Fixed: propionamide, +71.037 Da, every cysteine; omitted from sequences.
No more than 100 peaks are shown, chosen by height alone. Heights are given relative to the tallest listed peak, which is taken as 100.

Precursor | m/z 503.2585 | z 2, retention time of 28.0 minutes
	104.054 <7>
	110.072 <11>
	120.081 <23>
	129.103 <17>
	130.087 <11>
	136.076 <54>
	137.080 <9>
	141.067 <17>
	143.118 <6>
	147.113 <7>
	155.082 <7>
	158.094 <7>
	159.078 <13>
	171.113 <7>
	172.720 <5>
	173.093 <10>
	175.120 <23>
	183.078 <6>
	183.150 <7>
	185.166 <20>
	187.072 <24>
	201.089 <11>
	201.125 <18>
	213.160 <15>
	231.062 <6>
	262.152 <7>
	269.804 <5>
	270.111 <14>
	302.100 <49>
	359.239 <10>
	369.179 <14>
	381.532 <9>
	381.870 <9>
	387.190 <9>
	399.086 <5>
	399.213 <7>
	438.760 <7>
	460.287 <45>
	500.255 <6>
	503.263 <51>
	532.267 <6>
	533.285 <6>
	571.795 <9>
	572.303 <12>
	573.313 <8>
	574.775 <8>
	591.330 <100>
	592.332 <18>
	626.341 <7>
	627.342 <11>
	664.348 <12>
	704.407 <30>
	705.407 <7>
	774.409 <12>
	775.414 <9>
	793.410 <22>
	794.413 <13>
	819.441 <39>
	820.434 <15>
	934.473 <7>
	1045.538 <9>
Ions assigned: 175.120 = y1 +R | 359.239 = y3 +AL | 460.287 = y4 +T | 591.330 = y5 +M | 704.407 = y6 +I | 819.441 = y7 +D | 934.473 = y8 +D | 187.072 = b2 +AD | 302.100 = b3 +D | 158.094 = y1-NH3 | 159.078 = a2 | 155.082 = int TA-H2O | 173.093 = int TA | 231.062 = int DD | 104.054 = Imm-M | 592.332 = y5 isotope | 705.407 = y6 isotope
Match: ADDIMTALR
Conf.: 99%
Mass error: +6.3 ppm
Backbone bonds with an ion: 7 of 8
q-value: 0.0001
Measured neutral mass: 1004.502 Da

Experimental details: Species of origin: Desulfofundulus sp. TPOSR. Experimental condition: strain: TPOSR (DSM 110707); genome: GCF_011393055.1; material: cells; treatment: lactate (20 mM) as electron donor; time: mid-exponential phase. Proteolytic enzyme: trypsin. For these measurements the instrument was Orbitrap Exploris 480 and fragmentation was done by HCD.